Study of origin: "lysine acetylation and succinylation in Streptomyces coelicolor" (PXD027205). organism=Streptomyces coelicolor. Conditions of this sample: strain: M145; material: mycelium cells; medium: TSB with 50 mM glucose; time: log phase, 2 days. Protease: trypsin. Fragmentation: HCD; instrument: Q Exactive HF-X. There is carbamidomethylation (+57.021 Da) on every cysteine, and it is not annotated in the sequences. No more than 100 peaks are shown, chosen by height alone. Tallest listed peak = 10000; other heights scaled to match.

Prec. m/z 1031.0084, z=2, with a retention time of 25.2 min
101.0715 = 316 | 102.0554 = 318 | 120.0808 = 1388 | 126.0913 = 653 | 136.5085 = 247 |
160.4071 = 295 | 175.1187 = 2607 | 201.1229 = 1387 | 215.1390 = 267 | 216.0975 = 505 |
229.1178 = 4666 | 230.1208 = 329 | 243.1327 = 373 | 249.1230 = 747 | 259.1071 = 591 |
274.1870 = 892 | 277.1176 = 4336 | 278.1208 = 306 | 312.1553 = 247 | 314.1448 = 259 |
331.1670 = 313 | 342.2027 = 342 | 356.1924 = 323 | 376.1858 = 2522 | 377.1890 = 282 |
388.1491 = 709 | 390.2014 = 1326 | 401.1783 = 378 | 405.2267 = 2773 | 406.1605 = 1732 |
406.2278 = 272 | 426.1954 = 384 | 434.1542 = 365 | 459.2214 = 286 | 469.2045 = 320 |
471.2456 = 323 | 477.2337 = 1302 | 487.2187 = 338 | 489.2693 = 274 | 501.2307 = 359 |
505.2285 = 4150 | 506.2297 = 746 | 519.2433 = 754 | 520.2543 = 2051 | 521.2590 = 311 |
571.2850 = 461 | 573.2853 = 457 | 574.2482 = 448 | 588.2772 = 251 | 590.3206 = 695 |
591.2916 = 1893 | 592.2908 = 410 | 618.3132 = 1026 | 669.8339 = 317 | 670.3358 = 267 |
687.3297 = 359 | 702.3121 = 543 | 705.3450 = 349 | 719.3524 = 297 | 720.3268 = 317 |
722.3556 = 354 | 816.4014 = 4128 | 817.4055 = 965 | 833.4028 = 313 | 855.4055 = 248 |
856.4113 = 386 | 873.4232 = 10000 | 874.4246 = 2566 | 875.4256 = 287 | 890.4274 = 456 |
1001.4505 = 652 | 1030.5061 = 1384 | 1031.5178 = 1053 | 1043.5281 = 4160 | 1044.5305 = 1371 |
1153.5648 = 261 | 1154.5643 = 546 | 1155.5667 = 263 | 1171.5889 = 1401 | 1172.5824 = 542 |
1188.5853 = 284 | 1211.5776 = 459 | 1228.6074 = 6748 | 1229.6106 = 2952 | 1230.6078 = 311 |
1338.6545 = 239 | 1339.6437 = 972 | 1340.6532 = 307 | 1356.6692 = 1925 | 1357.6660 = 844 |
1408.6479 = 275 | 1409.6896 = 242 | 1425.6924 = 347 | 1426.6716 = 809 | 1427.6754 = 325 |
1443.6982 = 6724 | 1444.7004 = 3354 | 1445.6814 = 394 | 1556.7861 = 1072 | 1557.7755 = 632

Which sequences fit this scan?
VEFEISQGQK(ac)GPQADMVR (firm)

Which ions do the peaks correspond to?
y1 +R at 175.1187, y2 +V at 274.1870, y3 +M at 405.2267, y4 +D at 520.2543, y5 +A at 591.2916, y6 +Q at 719.3524, y7 +P at 816.4014, y8 +G at 873.4232, y9 +K(ac) at 1043.5281, y10 +Q at 1171.5889, y11 +G at 1228.6074, y12 +Q at 1356.6692, y13 +S at 1443.6982, y13 2+ at 722.3556, y14 +I at 1556.7861, b2 +VE at 229.1178, b3 +F at 376.1858, b4 +E at 505.2285, b5 +I at 618.3132, b6 +S at 705.3450, b7 +Q at 833.4028, b8 +G at 890.4274, b10 +QK(ac) at 1188.5853, y5-H2O at 573.2853, y8-H2O at 855.4055, y10-NH3 at 1154.5643, y11-NH3 at 1211.5776, y12-H2O at 1338.6545, y12-NH3 at 1339.6437, y12-H2O 2+ at 669.8339, y13-H2O at 1425.6924, y13-NH3 at 1426.6716, b4-H2O at 487.2187, b6-H2O at 687.3297, b9-NH3 at 1001.4505, a2 at 201.1229, a4 at 477.2337, a5 at 590.3206, internal EI-CO at 215.1390, internal SQ at 216.0975, internal EI at 243.1327, internal EF-CO at 249.1230, internal EF-H2O at 259.1071, internal EF at 277.1176, internal QGQ at 314.1448, internal GQK(ac) at 356.1924, internal EFE-H2O at 388.1491, internal FEI at 390.2014, internal SQGQ at 401.1783, internal EFE at 406.1605, internal EFEI at 519.2433, Imm-Q at 101.0715, Imm-E at 102.0554, Imm-F at 120.0808, Imm-K(ac)-NH3 at 126.0913, b2 iso1 at 230.1208, internal EF iso1 at 278.1208, b3 iso1 at 377.1890, y3 iso1 at 406.2278, b4 iso1 at 506.2297, y4 iso1 at 521.2590, y5 iso1 at 592.2908, y12-H2O 2+ iso1 at 670.3358, y7 iso1 at 817.4055, y8 iso1 at 874.4246, y8 iso2 at 875.4256, y9 iso1 at 1044.5305, y10-NH3 iso1 at 1155.5667, y10 iso1 at 1172.5824, y11 iso1 at 1229.6106, y11 iso2 at 1230.6078, y12-NH3 iso1 at 1340.6532, y12 iso1 at 1357.6660, y13-NH3 iso1 at 1427.6754, y13 iso1 at 1444.7004

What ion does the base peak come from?
For m/z 873.4232, the assignment is y8: the last 8 residues (GPQADMVR), charge 1+.